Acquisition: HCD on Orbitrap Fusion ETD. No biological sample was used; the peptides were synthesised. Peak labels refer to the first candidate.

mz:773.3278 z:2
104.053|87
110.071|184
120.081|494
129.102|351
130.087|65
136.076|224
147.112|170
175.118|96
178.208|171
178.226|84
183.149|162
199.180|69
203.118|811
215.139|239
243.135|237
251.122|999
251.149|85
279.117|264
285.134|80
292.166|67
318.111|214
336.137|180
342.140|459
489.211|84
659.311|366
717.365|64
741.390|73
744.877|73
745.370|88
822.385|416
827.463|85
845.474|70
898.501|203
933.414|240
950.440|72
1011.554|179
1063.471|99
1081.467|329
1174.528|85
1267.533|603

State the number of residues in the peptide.
It contains 13 residues.

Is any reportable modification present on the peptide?
Negative.

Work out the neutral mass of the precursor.
A neutral mass of 1544.641 Da follows from (m/z − 1.00728) × 2.

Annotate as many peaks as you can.
imm. M 104.05 | imm. H 110.07 | imm. F 120.08 | imm. Y 136.08 | a2 251.12 | b2 279.12 | internal FH 285.13 | internal MGE 318.11 | b3 336.14 | y3 342.14 | y4 489.21 | y6 659.31 | y7 822.39 | y8-NH3 933.41 | y8 950.44 | y9-H2O 1063.47 | y9 1081.47 | y11 1267.53

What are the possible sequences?
FMGEMQYGLFHGE (99%)

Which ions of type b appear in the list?
b2 and b3.

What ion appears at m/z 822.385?
The peak at m/z 822.385 is y7: the last 7 residues (YGLFHGE), charge 1+.

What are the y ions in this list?
y3, y4, y6, y7, y8, y9 and y11.